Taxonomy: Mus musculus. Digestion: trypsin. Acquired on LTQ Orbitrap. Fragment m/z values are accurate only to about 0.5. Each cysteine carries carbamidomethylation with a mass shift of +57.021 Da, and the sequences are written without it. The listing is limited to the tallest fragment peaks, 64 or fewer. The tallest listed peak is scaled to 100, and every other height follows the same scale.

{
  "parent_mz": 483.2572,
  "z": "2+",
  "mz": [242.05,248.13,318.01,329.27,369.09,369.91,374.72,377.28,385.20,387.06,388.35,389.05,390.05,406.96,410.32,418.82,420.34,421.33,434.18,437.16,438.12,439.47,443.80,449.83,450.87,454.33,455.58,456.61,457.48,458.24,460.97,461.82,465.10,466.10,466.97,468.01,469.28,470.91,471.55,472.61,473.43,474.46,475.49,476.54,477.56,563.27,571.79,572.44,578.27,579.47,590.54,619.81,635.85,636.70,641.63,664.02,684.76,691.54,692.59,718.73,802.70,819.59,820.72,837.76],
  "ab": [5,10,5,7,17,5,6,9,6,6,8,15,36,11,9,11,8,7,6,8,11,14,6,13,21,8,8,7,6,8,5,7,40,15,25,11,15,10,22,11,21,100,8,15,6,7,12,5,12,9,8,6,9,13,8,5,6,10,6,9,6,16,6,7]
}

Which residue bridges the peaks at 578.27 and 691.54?
Difference 113.27, in line with leucine or isoleucine (L/I) (residue mass 113.08).

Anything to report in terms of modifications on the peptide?
None to report.

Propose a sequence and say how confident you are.
SCKSDLKK
Probability: 95%
Close rivals: none found

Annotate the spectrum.
248.13: b2, 388.35: y3, 474.46: parent-H2O²⁺, 572.44: y5-H2O, 578.27: b5, 590.54: y5, 691.54: b6, 718.73: y6, 819.59: b7, 820.72: b7 isotope